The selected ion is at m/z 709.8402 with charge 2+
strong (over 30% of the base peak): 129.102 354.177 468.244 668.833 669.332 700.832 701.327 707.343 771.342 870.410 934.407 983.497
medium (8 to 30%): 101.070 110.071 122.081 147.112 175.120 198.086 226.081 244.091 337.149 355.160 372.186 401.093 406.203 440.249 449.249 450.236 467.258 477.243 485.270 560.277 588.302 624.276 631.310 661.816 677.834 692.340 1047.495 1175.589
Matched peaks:
175.12: y1 +R
406.20: y4 +GSS
477.24: y5 +A
624.28: y6 +M[+15.9949]
771.34: y7 +F
934.41: y8 +Y
1047.50: y9 +I
1175.59: y10 +K
588.30: y10^2
244.09: b2 +QD
372.19: b3 +K
485.27: b4 +I
560.28: y6-64
707.34: y7-64
870.41: y8-64
983.50: y9-64
226.08: b2-18
354.18: b3-18
355.16: b3-17
467.26: b4-18
468.24: b4-17
631.31: b5-17
101.07: a1
700.83: parent-18^2
701.33: parent-17^2
Ranked matches:
* QDKIYFM[+15.9949]AGSSR (prob. 99%)
PTMs: oxidation on M7
Elemental formula: C61H95N17O20S
Monoisotopic mass: 1417.6660 Da
Stretches of unproven order: Q1-D2, G9-S11

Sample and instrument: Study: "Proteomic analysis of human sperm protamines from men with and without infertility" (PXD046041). Sample source (organism): Homo sapiens. Experimental condition: material: sperm; extract: acid-extracted protamines, gel bands of protamine 1 and 2. Enzyme used for proteolysis: trypsin. Instrument for these spectra: Orbitrap Fusion Lumos.